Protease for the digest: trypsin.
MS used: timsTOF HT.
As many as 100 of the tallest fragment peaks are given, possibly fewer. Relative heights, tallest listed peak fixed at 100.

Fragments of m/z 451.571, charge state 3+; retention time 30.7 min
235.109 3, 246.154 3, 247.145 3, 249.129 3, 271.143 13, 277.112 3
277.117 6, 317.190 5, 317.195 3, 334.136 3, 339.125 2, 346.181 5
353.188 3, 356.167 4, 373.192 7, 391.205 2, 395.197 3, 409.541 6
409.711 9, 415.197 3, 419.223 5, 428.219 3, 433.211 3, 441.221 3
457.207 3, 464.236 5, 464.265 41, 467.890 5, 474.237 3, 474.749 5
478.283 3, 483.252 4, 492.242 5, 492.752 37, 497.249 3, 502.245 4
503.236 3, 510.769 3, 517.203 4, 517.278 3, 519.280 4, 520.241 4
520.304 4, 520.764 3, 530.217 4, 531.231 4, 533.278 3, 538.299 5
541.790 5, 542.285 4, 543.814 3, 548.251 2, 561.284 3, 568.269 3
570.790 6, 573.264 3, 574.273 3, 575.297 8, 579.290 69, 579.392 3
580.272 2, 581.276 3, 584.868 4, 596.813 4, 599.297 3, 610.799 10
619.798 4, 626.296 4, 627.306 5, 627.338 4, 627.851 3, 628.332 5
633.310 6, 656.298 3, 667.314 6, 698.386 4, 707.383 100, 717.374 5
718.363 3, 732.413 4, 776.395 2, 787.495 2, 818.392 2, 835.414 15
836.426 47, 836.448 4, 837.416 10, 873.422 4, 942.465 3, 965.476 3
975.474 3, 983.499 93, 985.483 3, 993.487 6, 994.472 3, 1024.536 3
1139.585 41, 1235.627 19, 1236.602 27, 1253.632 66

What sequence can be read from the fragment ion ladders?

For the precursor at m/z 451.571 in charge state 3+, the neutral mass is 1351.691 Da.

The y series is read from the C-terminus and starts from water plus a proton (19.018):
y2 246.154: +227.136 = a gap that may be A + R, or L/I + N, or Q + V (this step gives no order)
y3 317.195: +71.041 = A
y4 464.265: +147.070 = F
y5 579.290: +115.025 = D
y6 707.383: +128.093 = K
y7 836.426: +129.043 = E
y8 983.499: +147.073 = F
y? 1139.585: +156.086 = a gap that may be R, or G + V (this step gives no order)
y? 1253.632: +114.047 = N
From the last y ion to the intact peptide (MH+): 99.07 = V

The b-ion series, read from the N-terminus, with a start of 1.007 (one proton):
b? 271.143: +270.136 = a gap that may be N + R (this step gives no order)
b? 517.278: +246.135 = a gap that may be F + V (this step gives no order)

From b 271.143, y 1139.585 and the neutral mass: 57.02 = G
From b 271.143, y 983.499 and the neutral mass: 99.06 = V

Putting the steps together: VNGVFEKDFA<gap 227.136>. This is not a full sequence.

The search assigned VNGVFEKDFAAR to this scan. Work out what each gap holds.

227.136 Da is AR, whose residues add up to 227.138.
Whole peptide: calculated 1351.688 Da, measured 1351.691.

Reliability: 0.99
Ion assignments: 246.154 [y2], 247.145 [internal-VF], 271.143 [b3], 277.117 [internal-FE], 317.195 [y3], 353.188 [b4-NH3], 409.711 [y7-H2O^2], 433.211 [internal-GVFE], 464.265 [y4], 483.252 [y8-H2O^2], 492.242 [y8^2], 517.278 [b5], 520.241 [internal-FEKD], 533.278 [y9-NH3^2], 541.790 [y9^2], 561.284 [y5-H2O], 579.290 [y5], 581.276 [b11-NH3^2], 627.306 [y11^2], 707.383 [y6], 836.426 [y7], 965.476 [y8-H2O], 983.499 [y8], 1139.585 [y10], 1235.627 [y11-H2O], 1236.602 [y11-NH3], 1253.632 [y11]